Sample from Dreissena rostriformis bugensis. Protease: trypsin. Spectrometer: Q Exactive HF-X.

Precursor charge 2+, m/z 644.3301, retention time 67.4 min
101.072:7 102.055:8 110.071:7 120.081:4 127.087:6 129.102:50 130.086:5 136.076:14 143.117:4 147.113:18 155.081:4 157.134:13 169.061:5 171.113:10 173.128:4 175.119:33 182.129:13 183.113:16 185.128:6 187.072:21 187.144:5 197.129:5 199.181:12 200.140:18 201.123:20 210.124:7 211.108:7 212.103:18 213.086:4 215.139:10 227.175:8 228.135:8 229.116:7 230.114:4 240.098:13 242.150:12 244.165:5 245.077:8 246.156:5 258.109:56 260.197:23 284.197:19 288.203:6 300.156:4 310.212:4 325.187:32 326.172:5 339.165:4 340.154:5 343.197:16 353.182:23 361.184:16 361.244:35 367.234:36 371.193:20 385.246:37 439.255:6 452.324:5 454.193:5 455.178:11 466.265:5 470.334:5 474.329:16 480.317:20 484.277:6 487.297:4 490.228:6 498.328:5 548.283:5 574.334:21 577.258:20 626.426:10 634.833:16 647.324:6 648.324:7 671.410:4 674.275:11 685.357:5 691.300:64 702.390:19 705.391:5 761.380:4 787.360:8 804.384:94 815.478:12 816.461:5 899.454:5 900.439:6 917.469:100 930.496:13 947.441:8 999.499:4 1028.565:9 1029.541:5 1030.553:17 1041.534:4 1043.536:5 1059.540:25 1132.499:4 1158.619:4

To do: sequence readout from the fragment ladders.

The precursor, m/z 644.3301 with charge state 2+, has neutral mass 1286.646 Da.

y ladder (C-terminus first), start = water + proton (19.018):
y1 175.119: +156.101 = R
y? 361.184: +186.065 = perhaps W, or A + D, or E + G (order unknown)
y? 490.228: +129.044 = E
y? 577.258: +87.030 = S
y? 691.300: +114.042 = N
y? 804.384: +113.084 = L/I
y? 917.469: +113.085 = L/I
y? 1030.553: +113.084 = L/I
y? 1158.619: +128.066 = perhaps Q, or A + G (order unknown)
Final y -> MH+: 129.03 = E

b ions read from the N-terminal end; the starting point is a proton (1.007):
b? 187.072: +186.065 = perhaps W, or A + D, or E + G (order unknown)
b? 258.109: +71.037 = A
b? 371.193: +113.084 = L/I
b? 484.277: +113.084 = L/I

Joining the ladders at b 187.072 and y 1158.619: 57.03 = G

Sequence with mass gaps: EGALLLNSE[186.065]R. Any L could be I.

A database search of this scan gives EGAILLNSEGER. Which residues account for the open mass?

186.065: GE, 186.064 by calculation
Whole peptide: calculated 1286.647 Da, measured 1286.646.

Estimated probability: 99%
Peaks accounted for: y(8) 917.469 | y(7) 804.384 | y(6) 691.300 | b(3) 258.109 | y(1) 175.119 | b(4)-H2O 353.182 | b(2) 187.072 | b(4) 371.193 | y(5) 577.258 | y(9) 1030.553 | a(4) 343.197 | y(3) 361.184 | b(3)-H2O 240.098 | internal GAI 242.150 | y(6)-NH3 674.275 | a(1) 102.055 | y(7)-NH3 787.360 | y(8)-NH3 900.439 | y(4) 490.228 | b(5) 484.277 | y(8)-H2O 899.454 | b(2)-H2O 169.061 | b(5)-H2O 466.265 | y(11) 1158.619 | a(3) 230.114